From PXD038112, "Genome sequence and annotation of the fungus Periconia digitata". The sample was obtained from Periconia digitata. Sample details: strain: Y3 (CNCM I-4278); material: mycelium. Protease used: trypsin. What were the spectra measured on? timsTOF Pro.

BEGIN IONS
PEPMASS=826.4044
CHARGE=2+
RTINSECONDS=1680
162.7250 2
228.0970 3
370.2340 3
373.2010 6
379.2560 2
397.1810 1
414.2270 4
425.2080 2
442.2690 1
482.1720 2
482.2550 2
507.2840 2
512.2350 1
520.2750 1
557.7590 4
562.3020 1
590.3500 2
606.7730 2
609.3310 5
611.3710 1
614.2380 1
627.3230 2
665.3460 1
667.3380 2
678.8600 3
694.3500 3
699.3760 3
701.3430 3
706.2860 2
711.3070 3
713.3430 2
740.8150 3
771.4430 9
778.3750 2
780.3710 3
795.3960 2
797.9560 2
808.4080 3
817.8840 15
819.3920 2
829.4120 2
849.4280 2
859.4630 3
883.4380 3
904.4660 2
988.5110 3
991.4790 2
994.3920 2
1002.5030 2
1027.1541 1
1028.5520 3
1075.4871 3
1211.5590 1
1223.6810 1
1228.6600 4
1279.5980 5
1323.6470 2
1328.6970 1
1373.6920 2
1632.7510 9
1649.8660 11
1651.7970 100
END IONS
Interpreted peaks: {"373.2010": "y3", "442.2690": "b4", "520.2750": "y4", "557.7590": "b9-H2O^2", "562.3020": "b5-NH3", "667.3380": "y5", "694.3500": "b6", "778.3750": "y6-NH3", "795.3960": "y6", "817.8840": "prec-NH3^2", "1279.5980": "b10", "1323.6470": "y10", "1651.7970": "prec"}
Assignment: QVTIHDYQFFPEK (very high, 99%)
PTMs: none
Calculated monoisotopic mass: 1650.8042 Da
Intensity explained: 52%
Protein: Uncharacterized protein (PDIGIT_LOCUS3848, A0A9W4U6S4)
Order not fixed by the main ion series: Q1-T3, H5-D6, P11-K13